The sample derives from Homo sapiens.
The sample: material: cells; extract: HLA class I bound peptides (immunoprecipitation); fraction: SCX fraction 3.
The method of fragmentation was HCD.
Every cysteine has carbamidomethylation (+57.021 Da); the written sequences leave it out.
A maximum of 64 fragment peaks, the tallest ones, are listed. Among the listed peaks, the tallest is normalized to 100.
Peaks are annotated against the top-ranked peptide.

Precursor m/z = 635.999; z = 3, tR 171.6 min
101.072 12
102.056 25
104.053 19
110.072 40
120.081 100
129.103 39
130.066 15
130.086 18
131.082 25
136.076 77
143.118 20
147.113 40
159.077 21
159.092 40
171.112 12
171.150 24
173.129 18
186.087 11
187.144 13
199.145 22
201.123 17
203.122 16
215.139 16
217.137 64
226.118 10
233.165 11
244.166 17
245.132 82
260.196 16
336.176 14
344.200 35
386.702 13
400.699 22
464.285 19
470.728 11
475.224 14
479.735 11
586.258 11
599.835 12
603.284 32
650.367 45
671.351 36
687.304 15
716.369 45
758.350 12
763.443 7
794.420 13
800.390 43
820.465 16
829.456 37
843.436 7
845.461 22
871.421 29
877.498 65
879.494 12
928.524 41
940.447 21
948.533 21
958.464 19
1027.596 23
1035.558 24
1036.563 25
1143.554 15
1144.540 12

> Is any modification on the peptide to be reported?
No, nothing to report.

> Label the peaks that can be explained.
101.072 -> immonium Q; 102.056 -> immonium E; 120.081 -> immonium F; 129.103 -> y1-H2O; 130.086 -> y1-NH3; 131.082 -> AS-CO internal; 143.118 -> GI-CO internal; 147.113 -> y1; 159.077 -> AS internal; 159.092 -> immonium W; 171.112 -> GI internal; 186.087 -> GQ internal; 187.144 -> a2; 215.139 -> b2; 260.196 -> y2; 336.176 -> b6²⁺; 400.699 -> b7²⁺; 464.285 -> y4; 470.728 -> b9-H2O²⁺; 479.735 -> b9²⁺; 650.367 -> y5; 671.351 -> b6; 763.443 -> y6; 800.390 -> b7; 820.465 -> y7; 843.436 -> a8; 871.421 -> b8; 877.498 -> y8; 940.447 -> b9-H2O; 948.533 -> y9; 958.464 -> b9; 1035.558 -> y10; 1036.563 -> y10 13C; 1143.554 -> b12

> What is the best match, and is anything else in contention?
  ITRGQDEASAGGIWGFIK (confidence 0.99)

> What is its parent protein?
Protein PRRC1 (PRRC1, Q96M27), residues 201 to 218.

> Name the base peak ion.
The identity of the m/z 120.081 peak is immonium F: the immonium ion of phenylalanine.

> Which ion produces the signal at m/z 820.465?
At m/z 820.465: y7, corresponding to the last 7 residues (GIWGFIK), charge 1+.